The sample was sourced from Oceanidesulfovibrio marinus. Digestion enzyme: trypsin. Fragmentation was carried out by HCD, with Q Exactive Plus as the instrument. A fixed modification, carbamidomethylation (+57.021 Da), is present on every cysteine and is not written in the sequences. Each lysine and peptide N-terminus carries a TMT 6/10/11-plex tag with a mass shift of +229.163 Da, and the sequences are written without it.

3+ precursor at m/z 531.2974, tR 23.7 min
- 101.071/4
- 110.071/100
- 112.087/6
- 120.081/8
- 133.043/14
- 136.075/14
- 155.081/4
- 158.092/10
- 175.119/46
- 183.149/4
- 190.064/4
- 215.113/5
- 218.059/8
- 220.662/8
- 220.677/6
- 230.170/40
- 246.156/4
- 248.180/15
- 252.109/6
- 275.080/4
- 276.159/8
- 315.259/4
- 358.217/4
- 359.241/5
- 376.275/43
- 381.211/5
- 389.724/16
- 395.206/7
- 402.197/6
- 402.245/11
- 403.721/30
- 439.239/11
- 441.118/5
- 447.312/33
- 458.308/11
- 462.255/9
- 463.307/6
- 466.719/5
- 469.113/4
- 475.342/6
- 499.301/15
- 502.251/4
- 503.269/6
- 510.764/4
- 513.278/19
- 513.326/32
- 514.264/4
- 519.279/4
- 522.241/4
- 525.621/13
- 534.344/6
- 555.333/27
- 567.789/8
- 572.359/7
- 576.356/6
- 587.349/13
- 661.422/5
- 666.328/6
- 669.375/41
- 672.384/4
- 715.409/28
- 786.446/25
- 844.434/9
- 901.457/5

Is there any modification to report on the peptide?
Yes. The peptide carries the following: deamidation on N3.

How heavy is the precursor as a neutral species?
1590.870 Da = 3 × (m/z − 1.00728).

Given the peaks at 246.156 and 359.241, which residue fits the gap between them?
Observed 113.085, residue mass 113.084, matched to leucine or isoleucine (L/I).

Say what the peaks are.
immonium Q 101.071
immonium H 110.071
immonium R-17 112.087
y1-17 158.092
y1 175.119
whole tag 230.170
y2 246.156
NH internal 252.109
y3 359.241
b5-17^2 395.206
b5^2 403.721
b6^2 439.239
y4 458.308
y8^2 462.255
b7^2 503.269
y9-17^2 510.764
y9^2 519.279
prec-17^3 525.621
b3 555.333
b8^2 567.789
y5 587.349
b4 669.375
y6 715.409
y7 786.446

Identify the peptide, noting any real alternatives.
PLN[+0.9840]NHAQEVLAR
Confidence: almost certain, 98%

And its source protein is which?
ADP-heptose synthase (E8L03_01220, A0ABX6ND00), residues 2 to 13 (not unique: other genes encoding it, 1).

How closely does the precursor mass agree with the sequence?
By calculation the m/z is 531.2966, which means an error of +1.4 ppm.

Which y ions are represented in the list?
y1, y2, y3, y4, y5, y6, y7, y8 and y9.

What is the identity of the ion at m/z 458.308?
Assignment for m/z 458.308: y4, i.e. the last 4 residues (VLAR), charge 1+.